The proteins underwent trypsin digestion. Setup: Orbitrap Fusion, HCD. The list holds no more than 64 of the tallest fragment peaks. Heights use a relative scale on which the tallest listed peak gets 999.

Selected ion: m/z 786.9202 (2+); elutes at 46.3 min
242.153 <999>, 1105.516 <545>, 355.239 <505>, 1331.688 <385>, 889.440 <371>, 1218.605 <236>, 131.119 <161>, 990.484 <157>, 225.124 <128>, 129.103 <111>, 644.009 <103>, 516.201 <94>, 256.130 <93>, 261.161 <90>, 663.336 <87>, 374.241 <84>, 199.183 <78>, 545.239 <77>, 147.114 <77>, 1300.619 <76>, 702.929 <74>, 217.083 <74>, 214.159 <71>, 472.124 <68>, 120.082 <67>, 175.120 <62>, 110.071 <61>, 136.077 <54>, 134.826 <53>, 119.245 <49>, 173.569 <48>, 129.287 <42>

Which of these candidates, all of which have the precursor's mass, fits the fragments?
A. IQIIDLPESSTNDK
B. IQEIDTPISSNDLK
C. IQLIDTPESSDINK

Option C, IQLIDTPESSDINK. Matched b and y ions by option: 7 for A, 4 for B and 11 for C.

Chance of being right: 99%
Assignments: 129.103 y1-H2O | 147.114 y1 | 214.159 a2 | 217.083 internal-DT | 225.124 b2-NH3 | 242.153 b2 | 261.161 y2 | 355.239 b3 | 374.241 y3 | 516.201 internal-PESSD | 663.336 y6 | 889.440 y8 | 990.484 y9 | 1105.516 y10 | 1218.605 y11 | 1331.688 y12